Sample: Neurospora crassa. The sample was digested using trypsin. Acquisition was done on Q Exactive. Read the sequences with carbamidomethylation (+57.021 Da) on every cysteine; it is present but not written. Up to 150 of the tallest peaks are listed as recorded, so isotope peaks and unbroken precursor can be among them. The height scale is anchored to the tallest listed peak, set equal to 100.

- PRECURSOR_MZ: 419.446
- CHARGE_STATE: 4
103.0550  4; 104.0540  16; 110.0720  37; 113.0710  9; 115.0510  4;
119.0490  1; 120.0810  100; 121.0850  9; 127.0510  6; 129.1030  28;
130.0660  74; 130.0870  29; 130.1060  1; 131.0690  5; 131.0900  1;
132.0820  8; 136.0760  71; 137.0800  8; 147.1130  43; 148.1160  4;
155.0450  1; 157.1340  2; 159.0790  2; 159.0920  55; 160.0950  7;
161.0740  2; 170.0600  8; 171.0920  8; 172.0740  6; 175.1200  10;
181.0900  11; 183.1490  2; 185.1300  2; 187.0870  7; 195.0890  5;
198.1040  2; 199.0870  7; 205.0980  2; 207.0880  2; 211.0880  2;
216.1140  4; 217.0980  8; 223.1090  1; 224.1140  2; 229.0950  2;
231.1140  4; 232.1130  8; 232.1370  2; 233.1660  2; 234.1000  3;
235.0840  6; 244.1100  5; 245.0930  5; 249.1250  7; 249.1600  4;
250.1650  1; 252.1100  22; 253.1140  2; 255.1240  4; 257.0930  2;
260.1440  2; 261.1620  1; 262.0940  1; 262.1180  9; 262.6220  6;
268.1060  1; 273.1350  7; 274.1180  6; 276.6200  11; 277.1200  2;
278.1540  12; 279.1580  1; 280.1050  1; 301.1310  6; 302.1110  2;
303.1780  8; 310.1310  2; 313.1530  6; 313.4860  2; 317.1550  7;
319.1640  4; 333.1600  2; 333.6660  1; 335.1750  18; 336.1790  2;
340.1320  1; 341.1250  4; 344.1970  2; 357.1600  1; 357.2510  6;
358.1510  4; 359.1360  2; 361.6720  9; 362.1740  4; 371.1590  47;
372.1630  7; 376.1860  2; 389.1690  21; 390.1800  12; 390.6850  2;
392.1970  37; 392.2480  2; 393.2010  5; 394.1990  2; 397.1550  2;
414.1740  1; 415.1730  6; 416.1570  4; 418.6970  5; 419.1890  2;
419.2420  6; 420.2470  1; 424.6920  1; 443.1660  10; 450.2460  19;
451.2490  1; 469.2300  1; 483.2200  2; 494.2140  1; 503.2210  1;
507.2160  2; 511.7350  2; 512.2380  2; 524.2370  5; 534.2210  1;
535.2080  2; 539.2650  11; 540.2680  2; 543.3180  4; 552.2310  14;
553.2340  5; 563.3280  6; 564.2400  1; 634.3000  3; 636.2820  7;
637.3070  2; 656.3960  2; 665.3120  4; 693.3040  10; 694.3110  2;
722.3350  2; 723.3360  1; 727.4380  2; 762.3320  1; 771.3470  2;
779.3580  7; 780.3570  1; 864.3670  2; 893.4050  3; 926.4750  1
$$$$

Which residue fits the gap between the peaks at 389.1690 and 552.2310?
Measured gap 163.0620 versus residue mass 163.0633: a match to tyrosine (Y).

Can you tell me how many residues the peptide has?
Number of residues: 15.

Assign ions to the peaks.
147.1130 → y1 +K
278.1540 → y2 +M
335.1750 → y3 +G
392.1970 → y4 +G
539.2650 → y5 +F
252.1100 → b2 +HN
389.1690 → b3 +H
195.0890 → b3^2
552.2310 → b4 +Y
276.6200 → b4^2
665.3120 → b5 +L
333.1600 → b5^2
722.3350 → b6 +G
361.6720 → b6^2
779.3580 → b7 +G
390.1800 → b7^2
483.2200 → b8^2 +W
511.7350 → b9^2 +G
129.1030 → y1-H2O
130.0870 → y1-NH3
260.1440 → y2-H2O
636.2820 → y6-NH3
693.3040 → y7-NH3
234.1000 → b2-H2O
235.0840 → b2-NH3
371.1590 → b3-H2O
534.2210 → b4-H2O
535.2080 → b4-NH3
268.1060 → b4-NH3^2
762.3320 → b7-NH3
503.2210 → b9-NH3^2
224.1140 → a2
524.2370 → a4
115.0510 → internal GG
205.0980 → internal FG
216.1140 → internal GW-CO
244.1100 → internal GW
262.1180 → internal NF
273.1350 → internal HY-CO
301.1310 → internal HY
358.1510 → internal WGN
415.1730 → internal NHY
104.0540 → immonium M
110.0720 → immonium H
120.0810 → immonium F
136.0760 → immonium Y
159.0920 → immonium W
121.0850 → immonium F 13C
130.1060 → y1-H2O 13C
131.0900 → y1-NH3 13C
137.0800 → immonium Y 13C
148.1160 → y1 13C
160.0950 → immonium W 13C
253.1140 → b2 13C
277.1200 → b4^2 13C
279.1580 → y2 13C
336.1790 → y3 13C
362.1740 → b6^2 13C
372.1630 → b3-H2O 13C
390.6850 → b7^2 13C
393.2010 → y4 13C
512.2380 → b9^2 13C
540.2680 → y5 13C
553.2340 → b4 13C
694.3110 → y7-NH3 13C
723.3360 → b6 13C
780.3570 → b7 13C

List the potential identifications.
HNHYLGGWGNFGGMK
Confidence in the match: high

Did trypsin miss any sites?
Zero missed sites.